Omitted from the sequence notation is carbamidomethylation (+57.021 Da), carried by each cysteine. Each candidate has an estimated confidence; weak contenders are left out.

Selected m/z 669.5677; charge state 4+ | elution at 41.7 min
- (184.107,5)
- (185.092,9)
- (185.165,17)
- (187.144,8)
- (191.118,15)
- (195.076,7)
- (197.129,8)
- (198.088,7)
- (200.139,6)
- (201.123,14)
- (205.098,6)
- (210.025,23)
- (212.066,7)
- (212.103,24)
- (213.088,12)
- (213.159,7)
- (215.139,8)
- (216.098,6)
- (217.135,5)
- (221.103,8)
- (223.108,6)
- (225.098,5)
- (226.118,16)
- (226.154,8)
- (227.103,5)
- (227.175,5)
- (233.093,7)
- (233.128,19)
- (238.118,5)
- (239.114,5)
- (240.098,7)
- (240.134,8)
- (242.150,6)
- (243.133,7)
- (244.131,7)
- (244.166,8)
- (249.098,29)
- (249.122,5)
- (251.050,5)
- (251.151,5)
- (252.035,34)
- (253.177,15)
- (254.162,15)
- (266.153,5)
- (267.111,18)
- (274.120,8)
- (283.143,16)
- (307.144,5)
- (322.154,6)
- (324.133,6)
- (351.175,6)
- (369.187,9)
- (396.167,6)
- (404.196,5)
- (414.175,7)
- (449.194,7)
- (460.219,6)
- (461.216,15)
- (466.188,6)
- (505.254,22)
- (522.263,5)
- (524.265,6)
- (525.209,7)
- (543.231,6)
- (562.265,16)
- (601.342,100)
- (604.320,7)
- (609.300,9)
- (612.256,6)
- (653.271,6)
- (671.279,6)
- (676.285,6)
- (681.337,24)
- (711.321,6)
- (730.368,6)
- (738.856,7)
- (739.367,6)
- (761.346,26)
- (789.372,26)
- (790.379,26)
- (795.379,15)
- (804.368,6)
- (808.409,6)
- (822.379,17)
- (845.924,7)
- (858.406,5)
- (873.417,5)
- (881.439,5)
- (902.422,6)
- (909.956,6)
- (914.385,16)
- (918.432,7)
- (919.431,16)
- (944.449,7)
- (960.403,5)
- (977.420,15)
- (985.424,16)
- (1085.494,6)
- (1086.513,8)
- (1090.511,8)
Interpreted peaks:
y5: 601.34
y11^2+: 681.34
y12^2+: 738.86
y13^2+: 789.37
y14^2+: 845.92
y15^2+: 881.44
y16^2+: 909.96
b2: 267.11
b3: 414.18
b5: 671.28
b7: 914.39
b8: 985.42
y4-17^2+: 244.13
b2-18: 249.10
b3-18: 396.17
b4-18: 525.21
b5-18: 653.27
a2: 239.11
int GAL: 242.15
int RDP: 369.19
Putative peptide: EHFEQWGALTDCVVMRDPNSKR, high, 90%
Modified residues: only the fixed ones
Formula: C114H175N35O36S2
Mass error: +1.4 ppm
Explained intensity: 29%
Cleavages seen: 10 of 21
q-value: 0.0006
Neutral mass: 2674.242 Da

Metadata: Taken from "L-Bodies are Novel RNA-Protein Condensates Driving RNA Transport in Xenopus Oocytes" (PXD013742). Taxon: Xenopus laevis. Sample details: material: oocyte lysate, cross-linked, size-exclusion void-volume fractions; time: stage II oocyte. The protein sample was treated with trypsin for digestion. The experiment used Q Exactive as its mass spectrometer.